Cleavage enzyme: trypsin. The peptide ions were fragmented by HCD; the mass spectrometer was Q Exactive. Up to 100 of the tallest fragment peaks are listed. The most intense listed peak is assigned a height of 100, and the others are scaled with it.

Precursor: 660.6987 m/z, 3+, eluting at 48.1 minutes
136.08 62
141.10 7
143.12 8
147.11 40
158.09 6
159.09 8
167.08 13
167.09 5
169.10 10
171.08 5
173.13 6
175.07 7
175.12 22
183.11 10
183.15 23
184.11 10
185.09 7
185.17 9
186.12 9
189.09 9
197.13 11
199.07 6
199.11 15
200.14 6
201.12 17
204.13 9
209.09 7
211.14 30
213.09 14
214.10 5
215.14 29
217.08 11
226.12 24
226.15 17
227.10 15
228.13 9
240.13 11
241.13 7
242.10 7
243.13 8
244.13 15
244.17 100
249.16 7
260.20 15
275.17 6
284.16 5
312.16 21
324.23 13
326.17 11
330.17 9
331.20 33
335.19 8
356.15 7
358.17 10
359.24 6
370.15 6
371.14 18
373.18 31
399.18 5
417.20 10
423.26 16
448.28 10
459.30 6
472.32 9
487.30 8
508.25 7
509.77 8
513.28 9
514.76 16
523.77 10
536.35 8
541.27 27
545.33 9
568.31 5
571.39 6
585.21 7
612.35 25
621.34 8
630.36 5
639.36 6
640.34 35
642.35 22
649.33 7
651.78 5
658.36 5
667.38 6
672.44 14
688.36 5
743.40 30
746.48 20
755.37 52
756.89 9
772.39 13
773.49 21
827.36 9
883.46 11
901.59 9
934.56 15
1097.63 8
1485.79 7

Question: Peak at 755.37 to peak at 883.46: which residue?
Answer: The gap amounts to 128.09; the matching residue is lysine (K) at residue mass 128.09.

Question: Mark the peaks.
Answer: 147.11 [y1 +K], 260.20 [y2 +L], 423.26 [y3 +Y], 536.35 [y4 +L], 746.48 [y6 +PL], 934.56 [y8 +ST], 1097.63 [y9 +Y], 373.18 [b3 +TRD], 541.27 [b5 +PA], 640.34 [b6 +V], 755.37 [b7 +D], 883.46 [b8 +K], 523.77 [b9++ +Y], 241.13 [b2-NH3], 514.76 [b9-H2O++], 513.28 [a5], 612.35 [a6], 324.23 [internal PLL], 136.08 [Y immonium]

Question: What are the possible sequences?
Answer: TRDPAVDKYSTPLLYLK
How sure: 99%
Next best: none

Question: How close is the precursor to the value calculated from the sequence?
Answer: The theoretical m/z is 660.6982, which gives an error of +0.8 ppm.